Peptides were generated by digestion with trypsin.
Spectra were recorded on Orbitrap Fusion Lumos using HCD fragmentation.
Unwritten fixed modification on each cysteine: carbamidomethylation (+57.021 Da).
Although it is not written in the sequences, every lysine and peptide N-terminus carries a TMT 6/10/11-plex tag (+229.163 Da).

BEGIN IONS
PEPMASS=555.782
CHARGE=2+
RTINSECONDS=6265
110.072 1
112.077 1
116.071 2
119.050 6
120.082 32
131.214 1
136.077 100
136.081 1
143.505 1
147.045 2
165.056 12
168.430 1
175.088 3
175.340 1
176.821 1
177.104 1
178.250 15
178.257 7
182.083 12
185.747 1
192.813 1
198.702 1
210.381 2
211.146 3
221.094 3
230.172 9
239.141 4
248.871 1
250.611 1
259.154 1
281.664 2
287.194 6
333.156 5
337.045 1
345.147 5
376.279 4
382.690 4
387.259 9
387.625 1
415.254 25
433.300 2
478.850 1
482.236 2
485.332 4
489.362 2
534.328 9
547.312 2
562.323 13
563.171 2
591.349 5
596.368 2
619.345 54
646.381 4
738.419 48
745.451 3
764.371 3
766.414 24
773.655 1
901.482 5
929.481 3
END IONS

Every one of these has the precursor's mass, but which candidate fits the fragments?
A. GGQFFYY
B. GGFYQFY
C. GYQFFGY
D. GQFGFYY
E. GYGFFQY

The answer is D. Compare the matched b and y ions: 6 for A, 3 for B, 3 for C, 8 for D and 3 for E.

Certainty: 0.98
Peak assignments: 182.083 is y1, 345.147 is y2, 287.194 is b1, 415.254 is b2, 562.323 is b3, 619.345 is b4, 766.414 is b5, 929.481 is b6, 387.259 is a2, 534.328 is a3, 591.349 is a4, 738.419 is a5, 901.482 is a6, 333.156 is internal-QFG, 120.082 is F immonium, 136.077 is Y immonium, 230.172 is cleaved tag